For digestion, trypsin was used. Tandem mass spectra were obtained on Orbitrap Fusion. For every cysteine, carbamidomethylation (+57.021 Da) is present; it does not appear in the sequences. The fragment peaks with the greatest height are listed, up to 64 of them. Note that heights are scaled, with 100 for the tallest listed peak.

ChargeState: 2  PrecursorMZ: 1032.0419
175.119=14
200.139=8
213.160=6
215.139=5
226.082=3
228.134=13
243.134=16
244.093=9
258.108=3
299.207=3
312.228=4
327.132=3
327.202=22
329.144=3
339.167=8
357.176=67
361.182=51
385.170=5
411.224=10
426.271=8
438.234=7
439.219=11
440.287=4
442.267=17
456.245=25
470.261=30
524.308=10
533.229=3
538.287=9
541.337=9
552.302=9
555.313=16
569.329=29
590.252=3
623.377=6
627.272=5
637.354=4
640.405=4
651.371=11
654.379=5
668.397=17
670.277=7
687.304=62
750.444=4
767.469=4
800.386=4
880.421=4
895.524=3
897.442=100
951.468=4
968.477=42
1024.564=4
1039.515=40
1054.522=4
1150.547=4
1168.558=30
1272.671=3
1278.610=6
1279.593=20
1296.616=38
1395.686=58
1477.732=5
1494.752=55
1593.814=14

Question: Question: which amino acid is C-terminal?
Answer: Arginine [R].

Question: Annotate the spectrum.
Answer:
175.119 y1
361.182 y3
533.229 y5
590.252 y6
687.304 y7
800.386 y8
897.442 y9
968.477 y10
1039.515 y11
1168.558 y12
1296.616 y13
1395.686 y14
1494.752 y15
1593.814 y16
243.134 b2
357.176 b3
470.261 b4
569.329 b5
668.397 b6
767.469 b7
895.524 b8
1024.564 b9
670.277 y7-NH3
880.421 y9-NH3
1150.547 y12-H2O
1278.610 y13-H2O
1279.593 y13-NH3
1477.732 y15-NH3
339.167 b3-H2O
552.302 b5-NH3
651.371 b6-NH3
750.444 b7-NH3
215.139 a2
442.267 a4
541.337 a5
640.405 a6
200.139 int. NL-CO
213.160 int. LV
226.082 int. EN-H2O
228.134 int. NL
244.093 int. EN
258.108 int. QE
312.228 int. LVV
327.132 int. PGGD
327.202 int. NLV
329.144 int. QEA
426.271 int. NLVV
456.245 int. ENLV

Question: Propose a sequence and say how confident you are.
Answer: IENLVVVQEAAPLPGGDGER (prob. 0.99)

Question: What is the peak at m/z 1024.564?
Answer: m/z 1024.564 is identified as b9, representing the first 9 residues (IENLVVVQE), charge 1+.

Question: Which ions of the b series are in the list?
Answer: b2, b3, b4, b5, b6, b7, b8 and b9.